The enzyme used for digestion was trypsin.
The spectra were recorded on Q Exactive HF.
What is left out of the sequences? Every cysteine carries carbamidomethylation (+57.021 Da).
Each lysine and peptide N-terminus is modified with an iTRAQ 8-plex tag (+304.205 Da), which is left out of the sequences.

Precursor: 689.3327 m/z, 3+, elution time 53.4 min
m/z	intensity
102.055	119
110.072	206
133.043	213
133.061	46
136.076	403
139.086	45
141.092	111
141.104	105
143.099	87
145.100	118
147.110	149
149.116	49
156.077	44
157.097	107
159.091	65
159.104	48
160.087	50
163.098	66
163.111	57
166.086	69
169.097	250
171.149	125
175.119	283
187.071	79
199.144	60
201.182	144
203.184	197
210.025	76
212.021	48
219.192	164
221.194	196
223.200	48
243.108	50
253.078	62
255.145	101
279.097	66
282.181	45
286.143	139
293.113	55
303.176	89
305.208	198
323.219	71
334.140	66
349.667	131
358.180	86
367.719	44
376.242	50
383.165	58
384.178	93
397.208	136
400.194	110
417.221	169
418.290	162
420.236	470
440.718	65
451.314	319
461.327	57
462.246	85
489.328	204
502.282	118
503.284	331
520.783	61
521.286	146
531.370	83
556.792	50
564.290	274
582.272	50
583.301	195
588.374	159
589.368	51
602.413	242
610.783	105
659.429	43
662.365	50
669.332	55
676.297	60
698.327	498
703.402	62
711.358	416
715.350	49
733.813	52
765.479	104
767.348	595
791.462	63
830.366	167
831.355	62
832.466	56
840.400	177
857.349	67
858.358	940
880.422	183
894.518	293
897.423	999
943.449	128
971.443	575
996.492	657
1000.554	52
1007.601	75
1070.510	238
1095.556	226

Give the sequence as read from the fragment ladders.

The precursor at m/z 689.3327, charge 3+, has a neutral mass of 2064.976 Da.

y ions, from the C-terminus, starting at water plus a proton (19.018):
y1 175.119: +156.101 = R
y2 303.176: +128.057 = Q
y3 417.221: +114.045 = N
y4 564.290: +147.069 = F
y5 711.358: +147.068 = F
y6 840.400: +129.042 = E
y7 897.423: +57.023 = G
y8 996.492: +99.069 = V
y9 1095.556: +99.064 = V
MH+ minus the last y ion: 970.43 = an unassigned stretch

Starting from a proton (1.007), the b series reads from the N-terminus:
b1 420.236: +419.229 = D with the terminal +304.21
b2 583.301: +163.065 = Y
b3 698.327: +115.026 = D
b4 858.358: +160.031 = C(+57.02)
b5 971.443: +113.085 = L/I
b6 1070.510: +99.067 = V

Answer: the peptide is DYDCIVVGEFFNQR, with calculated mass 2064.988 Da. The mass differences alone cannot distinguish L from I.

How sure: secure, 99%
Marked peaks: 175.119 [y1], 303.176 [y2], 417.221 [y3], 564.290 [y4], 711.358 [y5], 840.400 [y6], 897.423 [y7], 996.492 [y8], 1095.556 [y9], 420.236 [b1], 583.301 [b2], 698.327 [b3], 858.358 [b4], 971.443 [b5], 1070.510 [b6], 400.194 [y3-NH3], 830.366 [a4], 943.449 [a5], 157.097 [int. VG], 171.149 [int. VV-CO], 187.071 [int. GE], 199.144 [int. VV], 243.108 [int. NQ], 279.097 [int. YD], 334.140 [int. GEF], 102.055 [immonium E], 133.043 [immonium C(cam)], 136.076 [immonium Y]